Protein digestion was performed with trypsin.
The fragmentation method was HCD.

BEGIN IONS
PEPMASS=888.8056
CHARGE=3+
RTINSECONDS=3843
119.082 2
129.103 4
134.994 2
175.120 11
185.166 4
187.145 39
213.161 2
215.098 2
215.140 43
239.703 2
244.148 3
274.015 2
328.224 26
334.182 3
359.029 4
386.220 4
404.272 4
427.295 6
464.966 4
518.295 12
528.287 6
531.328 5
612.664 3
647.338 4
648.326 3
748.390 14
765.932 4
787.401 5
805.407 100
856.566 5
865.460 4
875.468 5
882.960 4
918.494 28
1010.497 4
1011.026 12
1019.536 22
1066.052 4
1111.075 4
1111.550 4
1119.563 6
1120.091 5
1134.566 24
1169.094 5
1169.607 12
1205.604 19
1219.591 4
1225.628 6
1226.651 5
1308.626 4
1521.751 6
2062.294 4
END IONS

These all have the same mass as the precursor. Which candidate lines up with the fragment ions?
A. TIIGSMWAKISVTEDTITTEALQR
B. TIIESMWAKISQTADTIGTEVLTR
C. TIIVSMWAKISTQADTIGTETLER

C, sequence TIIVSMWAKISTQADTIGTETLER. Number of matched b and y ions: 5 for A, 5 for B and 17 for C.

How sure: 99%
Fragment matches:
ion	m/z
y1	175.120
y4	518.295
y5	647.338
y6	748.390
y7	805.407
y8	918.494
y9	1019.536
y10	1134.566
y11	1205.604
y14	1521.751
y20(2+)	1119.563
y21(2+)	1169.094
y22(2+)	1225.628
b2	215.140
b3	328.224
b4	427.295
b14(2+)	765.932
y7-18	787.401
b16-17(2+)	865.460
a2	187.145
internal IV-28	185.166
internal IV	213.161
internal WAK	386.220